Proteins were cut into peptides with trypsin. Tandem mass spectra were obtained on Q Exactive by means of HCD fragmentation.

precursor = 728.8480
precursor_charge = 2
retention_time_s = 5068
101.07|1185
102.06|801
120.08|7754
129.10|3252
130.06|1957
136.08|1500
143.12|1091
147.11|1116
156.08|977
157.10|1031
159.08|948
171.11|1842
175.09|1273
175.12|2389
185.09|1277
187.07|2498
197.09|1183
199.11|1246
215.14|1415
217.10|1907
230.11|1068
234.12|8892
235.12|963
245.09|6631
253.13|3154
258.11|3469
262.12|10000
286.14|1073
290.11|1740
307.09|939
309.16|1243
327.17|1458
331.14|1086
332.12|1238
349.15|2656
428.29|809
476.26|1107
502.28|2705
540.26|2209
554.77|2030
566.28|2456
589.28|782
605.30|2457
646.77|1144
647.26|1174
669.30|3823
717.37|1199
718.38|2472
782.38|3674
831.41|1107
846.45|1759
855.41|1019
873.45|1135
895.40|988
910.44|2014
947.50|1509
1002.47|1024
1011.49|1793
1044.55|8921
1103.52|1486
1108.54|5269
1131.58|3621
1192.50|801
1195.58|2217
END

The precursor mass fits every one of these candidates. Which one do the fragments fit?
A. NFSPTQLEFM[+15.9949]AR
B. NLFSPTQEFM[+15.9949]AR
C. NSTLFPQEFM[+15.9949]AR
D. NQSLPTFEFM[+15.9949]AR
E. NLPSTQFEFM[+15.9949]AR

Which one? A, NFSPTQLEFM[+15.9949]AR.

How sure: 0.99
Annotation: immonium Q 101.07 | immonium E 102.06 | immonium F 120.08 | int(SP-CO) 157.10 | int(PT-CO) 171.11 | y1 175.12 | int(SP) 185.09 | int(PT) 199.11 | int(TQ) 230.11 | a2 234.12 | b2-NH3 245.09 | b2 262.12 | int(SPT) 286.14 | int(PTQ-H2O) 309.16 | int(PTQ) 327.17 | b3-H2O 331.14 | b3-NH3 332.12 | b3 349.15 | y4-CH4SO 476.26 | y4 540.26 | y9²⁺ 554.77 | y10-H2O²⁺ 589.28 | y5-CH4SO 605.30 | y5 669.30 | y6-CH4SO 718.38 | y6 782.38 | y7-CH4SO 846.45 | y7 910.44 | y8-CH4SO 947.50 | y8 1011.49 | y9-CH4SO 1044.55 | y9 1108.54 | y10-CH4SO 1131.58 | y10 1195.58